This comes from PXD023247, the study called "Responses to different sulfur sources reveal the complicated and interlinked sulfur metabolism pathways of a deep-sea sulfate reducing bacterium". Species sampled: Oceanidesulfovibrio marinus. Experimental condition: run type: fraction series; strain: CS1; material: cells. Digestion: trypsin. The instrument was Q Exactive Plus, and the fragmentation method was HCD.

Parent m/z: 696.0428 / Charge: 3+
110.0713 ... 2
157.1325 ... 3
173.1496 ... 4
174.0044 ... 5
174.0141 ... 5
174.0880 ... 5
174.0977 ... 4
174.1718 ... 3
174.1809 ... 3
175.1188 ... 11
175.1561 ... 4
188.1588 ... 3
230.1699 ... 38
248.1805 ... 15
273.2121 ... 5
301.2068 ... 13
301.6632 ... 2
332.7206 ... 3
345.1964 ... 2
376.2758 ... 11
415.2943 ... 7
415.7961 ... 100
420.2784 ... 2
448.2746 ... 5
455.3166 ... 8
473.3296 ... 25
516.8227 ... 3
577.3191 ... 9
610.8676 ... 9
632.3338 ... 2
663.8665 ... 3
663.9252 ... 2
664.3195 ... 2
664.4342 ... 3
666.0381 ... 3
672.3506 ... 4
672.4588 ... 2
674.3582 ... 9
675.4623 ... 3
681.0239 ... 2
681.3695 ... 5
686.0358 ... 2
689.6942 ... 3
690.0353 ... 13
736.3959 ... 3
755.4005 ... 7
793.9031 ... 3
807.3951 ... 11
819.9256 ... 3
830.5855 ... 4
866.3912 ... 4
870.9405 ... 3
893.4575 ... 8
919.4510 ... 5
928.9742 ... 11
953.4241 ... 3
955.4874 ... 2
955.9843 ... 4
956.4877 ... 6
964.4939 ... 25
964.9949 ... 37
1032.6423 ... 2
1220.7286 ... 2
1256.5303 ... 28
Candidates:
- (tmt)-AFEC(cam)ESTSDK(tmt)PK(tmt) (confidence 0.99)
Formula: C82[13C]12H151N18[15N]3O29S | Calculated monoisotopic mass: 2085.1021 Da | Mass error: +2.1 ppm | Explained intensity: 58% | Bonds covered: 9 of 11 | Observed mass: 2085.107 Da | Stretches of unproven order: C4-E5, S8-D9
Marked peaks:
110.0713 ... 2 [?]
157.1325 ... 3 [?]
173.1496 ... 4 [?]
174.0044 ... 5 [?]
174.0141 ... 5 [?]
174.0880 ... 5 [?]
174.0977 ... 4 [?]
174.1718 ... 3 [?]
174.1809 ... 3 [?]
175.1188 ... 11 [?]
175.1561 ... 4 [?]
188.1588 ... 3 [?]
230.1699 ... 38 [whole tag]
248.1805 ... 15 [?]
273.2121 ... 5 [a1+]
301.2068 ... 13 [b1+]
301.6632 ... 2 [?]
332.7206 ... 3 [?]
345.1964 ... 2 [?]
376.2758 ... 11 [y1+]
415.2943 ... 7 [?]
415.7961 ... 100 [y3++]
420.2784 ... 2 [a2+]
448.2746 ... 5 [b2+]
455.3166 ... 8 [y2-H2O+]
473.3296 ... 25 [y2+]
516.8227 ... 3 [y5++]
577.3191 ... 9 [b3+]
610.8676 ... 9 [y7++]
632.3338 ... 2 [?]
663.8665 ... 3 [?]
663.9252 ... 2 [?]
664.3195 ... 2 [?]
664.4342 ... 3 [?]
666.0381 ... 3 [?]
672.3506 ... 4 [?]
672.4588 ... 2 [?]
674.3582 ... 9 [?]
675.4623 ... 3 [?]
681.0239 ... 2 [?]
681.3695 ... 5 [?]
686.0358 ... 2 [?]
689.6942 ... 3 [?]
690.0353 ... 13 [precursor-H2O+++]
736.3959 ... 3 [?]
755.4005 ... 7 [y9++]
793.9031 ... 3 [?]
807.3951 ... 11 [b10++]
819.9256 ... 3 [y10++]
830.5855 ... 4 [y3+]
866.3912 ... 4 [b5+]
870.9405 ... 3 [?]
893.4575 ... 8 [y11++]
919.4510 ... 5 [?]
928.9742 ... 11 [?]
953.4241 ... 3 [b6+]
955.4874 ... 2 [?]
955.9843 ... 4 [?]
956.4877 ... 6 [?]
964.4939 ... 25 [?]
964.9949 ... 37 [?]
1032.6423 ... 2 [y5+]
1220.7286 ... 2 [y7+]
1256.5303 ... 28 [b9+]